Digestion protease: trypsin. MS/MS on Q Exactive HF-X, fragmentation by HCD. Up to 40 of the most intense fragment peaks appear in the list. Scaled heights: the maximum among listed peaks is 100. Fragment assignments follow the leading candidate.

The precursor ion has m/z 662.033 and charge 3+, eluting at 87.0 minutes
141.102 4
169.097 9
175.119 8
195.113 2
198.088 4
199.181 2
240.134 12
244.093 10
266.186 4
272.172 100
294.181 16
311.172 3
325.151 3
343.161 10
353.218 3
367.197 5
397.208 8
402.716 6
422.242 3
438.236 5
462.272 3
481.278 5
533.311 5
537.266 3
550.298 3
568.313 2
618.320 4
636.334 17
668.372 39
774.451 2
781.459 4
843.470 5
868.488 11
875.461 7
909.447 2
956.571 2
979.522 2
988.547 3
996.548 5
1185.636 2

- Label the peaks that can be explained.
  141.102 -> internal-PA-CO; 169.097 -> internal-PA; 175.119 -> y1; 195.113 -> internal-PP; 240.134 -> internal-PAA; 244.093 -> b2; 272.172 -> y2; 294.181 -> internal-VPP; 325.151 -> b3-H2O; 343.161 -> b3; 353.218 -> internal-PAAL; 397.208 -> internal-PALD; 462.272 -> internal-PPVPA; 481.278 -> internal-PAALQ; 533.311 -> internal-PPVPAA; 537.266 -> b5; 568.313 -> internal-PAALQS; 618.320 -> b6-H2O; 636.334 -> b6; 668.372 -> y6; 781.459 -> y7; 868.488 -> y8; 875.461 -> b9; 979.522 -> y9-NH3; 988.547 -> b10; 996.548 -> y9; 1185.636 -> b12-H2O

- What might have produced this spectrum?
  QDVPPVPAALQSLPALDPR, high, 99%